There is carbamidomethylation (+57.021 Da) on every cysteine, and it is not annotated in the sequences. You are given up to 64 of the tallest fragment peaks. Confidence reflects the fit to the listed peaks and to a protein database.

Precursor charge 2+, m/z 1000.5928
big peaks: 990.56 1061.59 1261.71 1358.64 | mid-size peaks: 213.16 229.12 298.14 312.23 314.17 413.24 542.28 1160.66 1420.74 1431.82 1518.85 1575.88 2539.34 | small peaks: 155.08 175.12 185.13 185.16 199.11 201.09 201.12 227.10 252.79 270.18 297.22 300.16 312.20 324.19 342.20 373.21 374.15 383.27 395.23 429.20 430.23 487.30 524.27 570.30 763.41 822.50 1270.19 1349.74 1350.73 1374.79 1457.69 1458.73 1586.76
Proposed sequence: VLVLGSGLTVAPTIEYLVR
Assignment confidence: very high
Formula: C93H158N22O26 | Error: -0.4 ppm | Matched intensity: 46% | Bond coverage: 11 of 18 | Taxon: Nematostella vectensis
Peak identities: [(175.12, "y1"), (185.16, "a2"), (199.11, "internal PT"), (201.12, "internal TV"), (213.16, "b2"), (270.18, "internal VLG"), (312.23, "b3"), (990.56, "y8"), (1061.59, "y9"), (1160.66, "y10"), (1261.71, "y11"), (1374.79, "y12"), (1431.82, "y13"), (1518.85, "y14"), (1575.88, "y15")]

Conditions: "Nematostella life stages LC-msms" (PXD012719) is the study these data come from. Biological source: Nematostella vectensis. Cleavage enzyme: trypsin. Instrument of acquisition: Q Exactive. Fragment m/z values are singly charged equivalents where a charge could be assigned, and as recorded otherwise.